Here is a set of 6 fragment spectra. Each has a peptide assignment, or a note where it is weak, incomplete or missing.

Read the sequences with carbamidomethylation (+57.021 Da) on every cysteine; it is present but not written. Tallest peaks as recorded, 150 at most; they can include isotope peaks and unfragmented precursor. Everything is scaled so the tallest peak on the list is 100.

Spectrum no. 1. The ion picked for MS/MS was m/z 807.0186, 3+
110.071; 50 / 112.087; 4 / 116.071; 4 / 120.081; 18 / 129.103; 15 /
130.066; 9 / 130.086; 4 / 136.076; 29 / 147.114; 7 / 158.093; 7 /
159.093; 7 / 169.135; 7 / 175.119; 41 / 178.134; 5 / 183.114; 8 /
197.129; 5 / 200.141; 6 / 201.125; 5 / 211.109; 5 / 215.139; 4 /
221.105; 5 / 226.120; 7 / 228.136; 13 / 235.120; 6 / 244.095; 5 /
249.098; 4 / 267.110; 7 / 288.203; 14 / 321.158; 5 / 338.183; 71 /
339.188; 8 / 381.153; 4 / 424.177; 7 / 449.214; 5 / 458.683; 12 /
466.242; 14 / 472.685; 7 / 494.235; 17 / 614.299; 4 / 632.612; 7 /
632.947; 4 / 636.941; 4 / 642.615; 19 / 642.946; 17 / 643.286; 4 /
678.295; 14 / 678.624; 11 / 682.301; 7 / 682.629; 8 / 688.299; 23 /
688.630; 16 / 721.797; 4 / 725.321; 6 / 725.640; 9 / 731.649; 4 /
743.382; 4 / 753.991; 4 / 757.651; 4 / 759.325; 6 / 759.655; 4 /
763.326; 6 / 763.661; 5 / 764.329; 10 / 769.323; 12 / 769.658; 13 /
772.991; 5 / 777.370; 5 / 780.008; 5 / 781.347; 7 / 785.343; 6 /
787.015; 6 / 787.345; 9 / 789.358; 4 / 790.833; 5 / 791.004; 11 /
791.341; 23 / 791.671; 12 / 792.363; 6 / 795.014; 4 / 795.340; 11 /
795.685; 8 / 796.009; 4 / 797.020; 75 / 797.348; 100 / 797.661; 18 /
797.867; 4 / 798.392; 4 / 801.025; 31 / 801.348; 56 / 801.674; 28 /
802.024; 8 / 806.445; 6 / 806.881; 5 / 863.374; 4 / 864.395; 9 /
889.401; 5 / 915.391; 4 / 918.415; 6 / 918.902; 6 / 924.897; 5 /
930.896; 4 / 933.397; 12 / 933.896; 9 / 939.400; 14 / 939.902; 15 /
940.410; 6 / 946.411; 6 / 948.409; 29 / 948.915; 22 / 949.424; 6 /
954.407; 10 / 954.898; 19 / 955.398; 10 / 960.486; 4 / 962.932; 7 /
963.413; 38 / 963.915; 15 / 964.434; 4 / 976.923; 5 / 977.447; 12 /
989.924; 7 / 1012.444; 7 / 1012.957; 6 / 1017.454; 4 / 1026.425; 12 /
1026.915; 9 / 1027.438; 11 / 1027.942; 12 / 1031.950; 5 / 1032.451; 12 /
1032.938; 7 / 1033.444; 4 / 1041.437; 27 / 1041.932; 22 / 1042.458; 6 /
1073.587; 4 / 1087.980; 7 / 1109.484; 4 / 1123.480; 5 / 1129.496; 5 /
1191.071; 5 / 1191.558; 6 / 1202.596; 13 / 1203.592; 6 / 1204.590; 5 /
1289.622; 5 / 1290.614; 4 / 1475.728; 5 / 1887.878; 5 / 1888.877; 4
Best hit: no reliable match
Neutral mass: 2418.034 Da

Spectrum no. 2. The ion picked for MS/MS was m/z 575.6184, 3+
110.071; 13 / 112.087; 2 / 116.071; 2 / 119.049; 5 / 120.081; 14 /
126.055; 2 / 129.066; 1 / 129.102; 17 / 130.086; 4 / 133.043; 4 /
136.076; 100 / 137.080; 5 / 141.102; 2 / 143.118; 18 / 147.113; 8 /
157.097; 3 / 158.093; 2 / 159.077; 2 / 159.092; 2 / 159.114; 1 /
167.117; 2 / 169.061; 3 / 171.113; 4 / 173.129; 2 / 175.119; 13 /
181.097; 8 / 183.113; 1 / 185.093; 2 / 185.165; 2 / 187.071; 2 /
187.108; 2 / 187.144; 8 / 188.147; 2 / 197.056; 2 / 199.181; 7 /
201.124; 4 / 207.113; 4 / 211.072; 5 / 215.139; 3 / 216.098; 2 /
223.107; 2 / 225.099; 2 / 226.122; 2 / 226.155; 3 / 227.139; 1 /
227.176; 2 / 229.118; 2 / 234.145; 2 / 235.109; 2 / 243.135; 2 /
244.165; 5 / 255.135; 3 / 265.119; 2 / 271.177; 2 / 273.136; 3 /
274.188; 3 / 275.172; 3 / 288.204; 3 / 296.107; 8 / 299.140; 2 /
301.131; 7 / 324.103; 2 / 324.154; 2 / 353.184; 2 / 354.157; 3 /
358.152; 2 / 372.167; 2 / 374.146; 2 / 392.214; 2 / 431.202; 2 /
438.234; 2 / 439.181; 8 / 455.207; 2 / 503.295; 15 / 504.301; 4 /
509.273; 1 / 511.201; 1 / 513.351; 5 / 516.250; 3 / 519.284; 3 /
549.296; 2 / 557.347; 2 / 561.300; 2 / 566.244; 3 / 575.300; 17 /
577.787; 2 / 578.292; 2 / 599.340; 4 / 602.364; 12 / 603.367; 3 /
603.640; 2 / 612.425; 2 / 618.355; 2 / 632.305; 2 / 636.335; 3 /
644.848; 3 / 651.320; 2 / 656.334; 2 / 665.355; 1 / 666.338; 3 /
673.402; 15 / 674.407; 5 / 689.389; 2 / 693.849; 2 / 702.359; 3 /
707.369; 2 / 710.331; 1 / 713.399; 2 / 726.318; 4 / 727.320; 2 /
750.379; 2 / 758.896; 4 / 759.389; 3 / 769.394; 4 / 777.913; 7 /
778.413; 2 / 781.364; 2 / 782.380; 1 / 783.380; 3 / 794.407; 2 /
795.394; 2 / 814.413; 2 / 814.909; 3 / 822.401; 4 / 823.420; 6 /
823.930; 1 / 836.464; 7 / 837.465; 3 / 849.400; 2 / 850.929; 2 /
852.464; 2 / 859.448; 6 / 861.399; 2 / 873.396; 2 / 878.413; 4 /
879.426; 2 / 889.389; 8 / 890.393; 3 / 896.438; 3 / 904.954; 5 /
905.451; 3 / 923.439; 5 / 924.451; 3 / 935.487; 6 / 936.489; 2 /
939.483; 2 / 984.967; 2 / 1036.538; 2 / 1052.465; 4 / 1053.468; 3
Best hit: GYHPP[+15.9949]SAYYAVSQLR 0.35; or GYHP[+15.9949]PSAYYAVSQLR 0.35; or anything else 0.30
The peaks do not settle the modification site.
Neutral mass: 1723.833 Da
Labelled peaks (best match): y1 175.119; y2 288.204; y4 503.295; y5 602.364; y6 673.402; y7 836.464; b3 358.152; b4 455.207; b7 726.318; b8 889.389; y1-NH3 158.093; y2-NH3 271.177; imm H 110.071; imm R-NH3 112.087; imm Y 136.076; imm Y M+1 137.080; y4 M+1 504.301; y5 M+1 603.367; y6 M+1 674.407; b7 M+1 727.320; y7 M+1 837.465; b8 M+1 890.393

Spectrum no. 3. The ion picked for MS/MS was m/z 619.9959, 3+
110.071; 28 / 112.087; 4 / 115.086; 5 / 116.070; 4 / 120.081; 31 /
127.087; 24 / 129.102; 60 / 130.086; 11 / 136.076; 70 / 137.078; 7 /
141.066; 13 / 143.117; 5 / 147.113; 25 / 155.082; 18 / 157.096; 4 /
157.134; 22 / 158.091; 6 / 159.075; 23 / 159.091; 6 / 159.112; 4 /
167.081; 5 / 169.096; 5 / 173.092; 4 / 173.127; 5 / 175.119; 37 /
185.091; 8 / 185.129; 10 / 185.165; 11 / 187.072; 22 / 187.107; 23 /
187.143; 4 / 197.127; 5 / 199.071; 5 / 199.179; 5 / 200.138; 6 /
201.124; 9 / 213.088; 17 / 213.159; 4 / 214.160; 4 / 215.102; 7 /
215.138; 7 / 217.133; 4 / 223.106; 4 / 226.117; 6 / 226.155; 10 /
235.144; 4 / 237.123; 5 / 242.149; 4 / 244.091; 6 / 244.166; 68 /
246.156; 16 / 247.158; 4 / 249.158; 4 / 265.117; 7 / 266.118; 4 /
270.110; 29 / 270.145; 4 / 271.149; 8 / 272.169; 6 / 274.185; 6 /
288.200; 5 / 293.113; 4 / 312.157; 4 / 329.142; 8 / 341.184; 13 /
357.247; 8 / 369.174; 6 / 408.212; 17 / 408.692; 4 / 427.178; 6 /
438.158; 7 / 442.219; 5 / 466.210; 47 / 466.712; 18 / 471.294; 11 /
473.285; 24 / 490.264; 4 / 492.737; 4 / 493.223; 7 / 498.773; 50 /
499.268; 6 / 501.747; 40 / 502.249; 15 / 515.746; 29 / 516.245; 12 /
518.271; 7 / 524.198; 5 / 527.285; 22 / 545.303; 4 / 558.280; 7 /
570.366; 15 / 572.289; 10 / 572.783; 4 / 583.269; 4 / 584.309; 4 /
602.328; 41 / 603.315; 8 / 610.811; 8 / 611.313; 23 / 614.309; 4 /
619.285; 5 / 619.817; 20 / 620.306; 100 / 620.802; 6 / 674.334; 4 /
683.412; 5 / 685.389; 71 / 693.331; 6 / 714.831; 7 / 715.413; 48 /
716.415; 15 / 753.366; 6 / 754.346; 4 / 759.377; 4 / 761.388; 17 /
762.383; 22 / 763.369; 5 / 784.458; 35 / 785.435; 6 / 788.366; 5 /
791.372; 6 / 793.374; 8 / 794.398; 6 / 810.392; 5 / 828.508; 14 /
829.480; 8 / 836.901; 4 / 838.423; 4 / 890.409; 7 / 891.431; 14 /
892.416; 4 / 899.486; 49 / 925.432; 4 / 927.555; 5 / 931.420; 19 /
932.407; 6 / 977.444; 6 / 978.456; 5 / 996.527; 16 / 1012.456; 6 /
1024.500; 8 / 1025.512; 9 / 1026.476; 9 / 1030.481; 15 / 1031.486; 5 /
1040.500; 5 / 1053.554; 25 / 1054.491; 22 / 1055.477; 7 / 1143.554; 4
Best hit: GGRHPSAH[+15.9949]DVILEGAGLR 0.40; or GGRHP[+15.9949]SAHDVILEGAGLR 0.35; or anything else 0.25
The peaks do not settle the modification site.
Neutral mass: 1856.966 Da
Labelled peaks (best match): y1 175.119; y2 288.200; y5 473.285; y6 602.328; y7 715.413; y9 927.555; b3 271.149; b4 408.212; b9 931.420; b9 2+ 466.210; b10 1030.481; b10 2+ 515.746; b11 2+ 572.289; y1-NH3 158.091; int(AGL) 242.149; imm H 110.071; imm R-NH3 112.087; b9 2+ M+1 466.712; b10 2+ M+1 516.245; y7 M+1 716.415; b10 M+1 1031.486

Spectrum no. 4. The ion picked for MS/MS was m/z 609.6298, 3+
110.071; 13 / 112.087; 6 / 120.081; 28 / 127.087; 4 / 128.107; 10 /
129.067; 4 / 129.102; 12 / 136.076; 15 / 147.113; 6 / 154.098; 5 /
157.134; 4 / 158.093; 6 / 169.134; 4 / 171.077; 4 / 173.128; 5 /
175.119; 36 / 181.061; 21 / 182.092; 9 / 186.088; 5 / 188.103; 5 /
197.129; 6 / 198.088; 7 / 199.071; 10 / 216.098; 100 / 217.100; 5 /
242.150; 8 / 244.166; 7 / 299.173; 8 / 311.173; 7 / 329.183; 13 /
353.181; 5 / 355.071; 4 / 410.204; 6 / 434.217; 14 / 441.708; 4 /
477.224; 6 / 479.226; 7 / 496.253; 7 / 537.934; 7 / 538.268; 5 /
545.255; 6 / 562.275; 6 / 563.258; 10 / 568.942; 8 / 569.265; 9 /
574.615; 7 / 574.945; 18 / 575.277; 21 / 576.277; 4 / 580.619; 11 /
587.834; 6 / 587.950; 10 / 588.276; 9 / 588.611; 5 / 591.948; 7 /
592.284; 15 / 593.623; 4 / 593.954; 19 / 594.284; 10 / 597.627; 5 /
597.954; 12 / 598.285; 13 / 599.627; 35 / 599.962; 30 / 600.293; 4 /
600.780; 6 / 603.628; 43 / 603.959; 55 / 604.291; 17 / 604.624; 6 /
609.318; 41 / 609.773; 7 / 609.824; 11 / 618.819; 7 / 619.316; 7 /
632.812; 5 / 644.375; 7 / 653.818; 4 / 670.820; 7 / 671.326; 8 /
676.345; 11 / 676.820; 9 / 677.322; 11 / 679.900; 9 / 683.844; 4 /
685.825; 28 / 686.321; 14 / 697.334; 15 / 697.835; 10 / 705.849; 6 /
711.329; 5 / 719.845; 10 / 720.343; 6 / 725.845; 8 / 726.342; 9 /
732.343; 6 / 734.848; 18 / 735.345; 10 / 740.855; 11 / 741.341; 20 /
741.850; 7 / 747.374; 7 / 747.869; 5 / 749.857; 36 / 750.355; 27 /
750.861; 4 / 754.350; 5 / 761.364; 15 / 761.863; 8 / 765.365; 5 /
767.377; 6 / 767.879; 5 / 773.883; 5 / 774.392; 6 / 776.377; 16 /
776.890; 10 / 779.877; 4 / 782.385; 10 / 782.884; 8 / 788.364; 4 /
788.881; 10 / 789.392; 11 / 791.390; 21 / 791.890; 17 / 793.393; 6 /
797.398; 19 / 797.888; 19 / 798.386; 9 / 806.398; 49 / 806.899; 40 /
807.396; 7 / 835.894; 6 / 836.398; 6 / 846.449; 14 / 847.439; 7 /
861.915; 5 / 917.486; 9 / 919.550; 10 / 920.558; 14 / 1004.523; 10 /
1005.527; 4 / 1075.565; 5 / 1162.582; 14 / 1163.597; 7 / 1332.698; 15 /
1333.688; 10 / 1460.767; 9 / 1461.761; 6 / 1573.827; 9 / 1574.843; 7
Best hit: unknown
Neutral mass: 1825.868 Da

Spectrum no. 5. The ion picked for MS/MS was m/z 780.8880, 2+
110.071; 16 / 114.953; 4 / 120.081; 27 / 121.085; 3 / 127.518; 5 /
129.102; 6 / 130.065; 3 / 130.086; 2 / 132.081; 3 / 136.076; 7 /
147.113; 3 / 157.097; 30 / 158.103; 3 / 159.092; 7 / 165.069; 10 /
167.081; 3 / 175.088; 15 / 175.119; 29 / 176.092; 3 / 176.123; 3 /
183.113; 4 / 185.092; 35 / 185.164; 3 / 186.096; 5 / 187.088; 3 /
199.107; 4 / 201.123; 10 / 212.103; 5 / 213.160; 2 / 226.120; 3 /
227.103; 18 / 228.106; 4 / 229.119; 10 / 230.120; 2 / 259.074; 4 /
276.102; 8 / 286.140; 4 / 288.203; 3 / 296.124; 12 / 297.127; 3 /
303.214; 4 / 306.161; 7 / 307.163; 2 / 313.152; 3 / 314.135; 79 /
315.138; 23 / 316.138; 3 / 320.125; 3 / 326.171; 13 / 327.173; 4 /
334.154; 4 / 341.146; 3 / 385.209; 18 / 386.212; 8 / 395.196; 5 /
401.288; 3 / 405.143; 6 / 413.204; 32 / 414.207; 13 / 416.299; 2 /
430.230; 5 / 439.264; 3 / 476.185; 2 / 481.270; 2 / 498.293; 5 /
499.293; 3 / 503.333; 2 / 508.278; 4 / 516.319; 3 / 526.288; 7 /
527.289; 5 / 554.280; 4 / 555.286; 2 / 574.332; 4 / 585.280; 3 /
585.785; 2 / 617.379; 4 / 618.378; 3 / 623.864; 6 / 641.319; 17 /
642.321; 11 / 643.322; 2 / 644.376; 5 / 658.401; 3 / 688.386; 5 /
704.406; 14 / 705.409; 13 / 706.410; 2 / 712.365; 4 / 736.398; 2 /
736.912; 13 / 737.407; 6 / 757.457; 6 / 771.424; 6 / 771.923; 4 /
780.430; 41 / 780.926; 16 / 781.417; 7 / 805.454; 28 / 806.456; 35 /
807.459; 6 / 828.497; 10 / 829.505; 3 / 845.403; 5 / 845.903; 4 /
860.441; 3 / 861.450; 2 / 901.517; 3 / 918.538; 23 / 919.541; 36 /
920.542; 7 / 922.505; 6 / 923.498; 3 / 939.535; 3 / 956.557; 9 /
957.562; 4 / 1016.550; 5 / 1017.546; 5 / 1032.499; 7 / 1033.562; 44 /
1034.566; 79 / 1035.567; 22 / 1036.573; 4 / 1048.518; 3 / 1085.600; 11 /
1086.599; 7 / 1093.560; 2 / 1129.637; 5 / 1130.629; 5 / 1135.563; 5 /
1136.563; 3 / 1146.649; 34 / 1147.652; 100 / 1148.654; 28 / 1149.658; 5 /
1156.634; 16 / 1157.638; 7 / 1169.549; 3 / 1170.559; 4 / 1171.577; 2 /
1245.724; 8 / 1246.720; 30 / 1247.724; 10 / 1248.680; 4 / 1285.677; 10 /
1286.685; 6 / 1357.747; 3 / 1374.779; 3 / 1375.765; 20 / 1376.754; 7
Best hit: M[+15.9949]QQ[+0.9840]AEQALQDILR 0.90
Share of listed intensity explained: 11% | Protein: Laminin subunit gamma-2 (LAMC2, Q13753) | Taxon: Homo sapiens | Neutral mass: 1559.761 Da | Order taken from the database: M1-Q2
Labelled peaks: y1 175.119; y2 288.203; y3 401.288; y4 516.319; y5 644.376; y6 757.457; y7 828.497; y8 956.557; y9 1085.600; y10 1156.634; y11 1285.677; b2 276.102; b3 405.143; b4 476.185; y8-NH3 939.535; b2-CH4SO 212.103; b2-NH3 259.074; b3-CH4SO 341.146; y1 M+1 176.123; y7 M+1 829.505; y8 M+1 957.562; y9 M+1 1086.599; y10 M+1 1157.638; y11 M+1 1286.685

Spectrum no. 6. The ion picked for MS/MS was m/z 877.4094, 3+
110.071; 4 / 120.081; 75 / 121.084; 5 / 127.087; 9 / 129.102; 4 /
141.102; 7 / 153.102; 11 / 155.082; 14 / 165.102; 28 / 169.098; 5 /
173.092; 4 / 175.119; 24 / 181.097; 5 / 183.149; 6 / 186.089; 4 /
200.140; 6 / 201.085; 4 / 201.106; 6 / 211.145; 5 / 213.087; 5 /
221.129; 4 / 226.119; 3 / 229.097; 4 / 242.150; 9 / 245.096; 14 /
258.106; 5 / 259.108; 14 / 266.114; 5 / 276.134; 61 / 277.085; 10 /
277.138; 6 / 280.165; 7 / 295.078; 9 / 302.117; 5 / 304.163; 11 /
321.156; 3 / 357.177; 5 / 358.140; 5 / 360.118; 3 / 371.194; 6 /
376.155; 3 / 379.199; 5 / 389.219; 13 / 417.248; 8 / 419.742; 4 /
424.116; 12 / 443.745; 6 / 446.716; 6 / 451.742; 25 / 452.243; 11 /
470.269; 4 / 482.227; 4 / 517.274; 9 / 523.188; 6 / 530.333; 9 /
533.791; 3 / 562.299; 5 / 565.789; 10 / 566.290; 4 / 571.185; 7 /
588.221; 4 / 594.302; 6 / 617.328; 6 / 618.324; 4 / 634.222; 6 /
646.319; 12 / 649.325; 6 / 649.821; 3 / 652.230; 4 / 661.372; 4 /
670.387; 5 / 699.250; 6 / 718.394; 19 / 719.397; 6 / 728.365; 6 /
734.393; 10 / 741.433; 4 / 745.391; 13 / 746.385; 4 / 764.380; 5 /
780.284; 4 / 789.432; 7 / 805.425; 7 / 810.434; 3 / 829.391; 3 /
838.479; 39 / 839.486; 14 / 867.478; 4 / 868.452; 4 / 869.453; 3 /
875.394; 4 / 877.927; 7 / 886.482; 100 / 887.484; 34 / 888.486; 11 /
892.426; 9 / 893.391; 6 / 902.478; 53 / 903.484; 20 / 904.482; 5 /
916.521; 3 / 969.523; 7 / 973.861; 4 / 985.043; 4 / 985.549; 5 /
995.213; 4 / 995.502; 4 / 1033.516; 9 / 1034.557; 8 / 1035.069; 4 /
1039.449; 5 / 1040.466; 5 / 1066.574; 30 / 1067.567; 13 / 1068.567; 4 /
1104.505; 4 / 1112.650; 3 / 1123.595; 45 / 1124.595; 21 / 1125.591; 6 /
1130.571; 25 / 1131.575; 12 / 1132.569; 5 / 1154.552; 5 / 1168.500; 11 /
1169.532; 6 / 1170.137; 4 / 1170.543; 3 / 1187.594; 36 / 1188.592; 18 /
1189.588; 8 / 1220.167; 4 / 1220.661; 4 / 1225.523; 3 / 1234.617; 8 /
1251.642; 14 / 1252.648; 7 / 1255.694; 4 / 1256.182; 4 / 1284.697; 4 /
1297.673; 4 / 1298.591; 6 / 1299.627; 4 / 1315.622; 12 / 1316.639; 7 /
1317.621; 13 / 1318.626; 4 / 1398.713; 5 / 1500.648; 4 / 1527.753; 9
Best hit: FQLQEVMM[+31.9898]EFQGPM[+15.9949]PAGMLIER 0.45; or FQLQEVM[+31.9898]MEFQGPM[+15.9949]PAGMLIER 0.25; or FQLQEVM[+31.9898]MEFQGPMPAGM[+15.9949]LIER 0.15; or anything else 0.15
The peaks do not settle the modification site.
Protein: Laminin subunit beta-3 (LAMB3, Q13751) | Taxon: Homo sapiens | Neutral mass: 2629.206 Da
Labelled peaks (best match): y1 175.119; y2 304.163; y3 417.248; y4 530.333; y5 661.372; y6 718.394; y7 789.432; y8 886.482; y8 2+ 443.745; y9 1033.516; y10 1130.571; y10 2+ 565.789; y11 1187.594; y11 2+ 594.302; b2 276.134; b3 389.219; b4 517.274; b5 646.319; b6 745.391; b8 1039.449; b9 1168.500; b12 1500.648; y9-CH4SO 969.523; y10-CH4SO 1066.574; y10-CH4SO 2+ 533.791; y11-CH4SO 1123.595; y11-CH4SO 2+ 562.299; y12-H2O 2+ 649.325; y13-CH4SO 1398.713; y20-NH3 2+ 1169.532; b2-NH3 259.108; b6-NH3 728.365; a5 618.324; int(GP-CO) 127.087; int(PA-CO) 141.102; int(GP) 155.082; int(PA) 169.098; int(QG) 186.089; int(PAG) 226.119; int(QL) 242.150; int(PM[+15.9949]) 245.096; int(MM[+31.9898]) 295.078; int(GPM[+15.9949]) 302.117; int(QEV) 357.177; int(LQE) 371.194; int(EVMM[+31.9898]) 523.188; imm F 120.081; imm F M+1 121.084; b2 M+1 277.138; y10 2+ M+1 566.290; y12-H2O 2+ M+1 649.821; y6 M+1 719.397; y8 M+1 887.484; y8 M+2 888.486; y11-CH4SO M+1 1124.595; y11-CH4SO M+2 1125.591; y10 M+1 1131.575; y10 M+2 1132.569; y11 M+1 1188.592; y11 M+2 1189.588

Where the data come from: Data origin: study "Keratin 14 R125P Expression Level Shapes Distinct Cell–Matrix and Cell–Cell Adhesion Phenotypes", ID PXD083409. Organism of origin: Homo sapiens. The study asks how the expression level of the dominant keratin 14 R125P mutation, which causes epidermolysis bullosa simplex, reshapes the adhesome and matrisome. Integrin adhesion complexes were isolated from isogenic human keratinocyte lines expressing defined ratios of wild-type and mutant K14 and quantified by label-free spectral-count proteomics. The proteins had been digested by trypsin. Run on Q Exactive HF.